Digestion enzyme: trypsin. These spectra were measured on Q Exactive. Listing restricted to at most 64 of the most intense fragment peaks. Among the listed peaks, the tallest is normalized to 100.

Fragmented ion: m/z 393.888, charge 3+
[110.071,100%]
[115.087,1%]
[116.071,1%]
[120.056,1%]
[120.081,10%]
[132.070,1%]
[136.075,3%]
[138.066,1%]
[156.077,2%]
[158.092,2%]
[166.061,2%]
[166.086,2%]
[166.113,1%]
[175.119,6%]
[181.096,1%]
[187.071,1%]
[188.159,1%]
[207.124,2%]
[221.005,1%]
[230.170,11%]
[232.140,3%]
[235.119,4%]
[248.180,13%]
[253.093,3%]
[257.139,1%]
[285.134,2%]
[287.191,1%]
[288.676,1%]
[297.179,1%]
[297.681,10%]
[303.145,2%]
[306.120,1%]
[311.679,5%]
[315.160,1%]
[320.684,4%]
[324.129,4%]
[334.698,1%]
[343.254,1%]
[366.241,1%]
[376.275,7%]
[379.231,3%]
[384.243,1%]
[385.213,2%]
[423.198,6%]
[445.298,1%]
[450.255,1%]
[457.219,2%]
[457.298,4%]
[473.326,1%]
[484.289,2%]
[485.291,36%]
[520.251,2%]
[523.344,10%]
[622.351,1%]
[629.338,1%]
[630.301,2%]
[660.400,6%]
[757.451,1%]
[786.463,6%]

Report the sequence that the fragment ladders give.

The precursor at m/z 393.888 with charge 3+ has a neutral mass of 1178.642 Da.

y ladder from the C-terminus, baseline water + proton = 19.018:
y1 376.275: +357.257 = K(+229.16)
y2 523.344: +147.069 = F
y3 660.400: +137.056 = H
y4 757.451: +97.051 = P
MH+ minus the last y ion: 422.20 = a gap that this step does not resolve

Take a proton (1.007) as the start and read the b series from the N-terminus:
b2 253.093: +252.086 = a gap that may be D + H (this step gives no order)
b3 324.129: +71.036 = A
b4 423.198: +99.069 = V
b5 520.251: +97.053 = P
Remaining mass between the last b ion and MH+ - H2O: 641.39 = a gap that this step does not resolve

From these steps alone: [gap 252.086]AVPHFK(+229.16).

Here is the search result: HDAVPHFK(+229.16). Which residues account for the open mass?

HD weighs 252.086, for the gap of 252.086.
Peptide mass: 1178.640 Da (calculated).

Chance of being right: 99%
Peak assignments: 110.071: Imm-H, 120.081: Imm-F, 187.071: int DA, 207.124: int PH-CO, 230.170: cleaved tag, 235.119: int PH, 253.093: b2, 257.139: int HF-CO, 285.134: int HF, 306.120: b3-H2O, 324.129: b3, 376.275: y1, 379.231: y4²⁺, 423.198: b4, 520.251: b5, 523.344: y2, 660.400: y3, 757.451: y4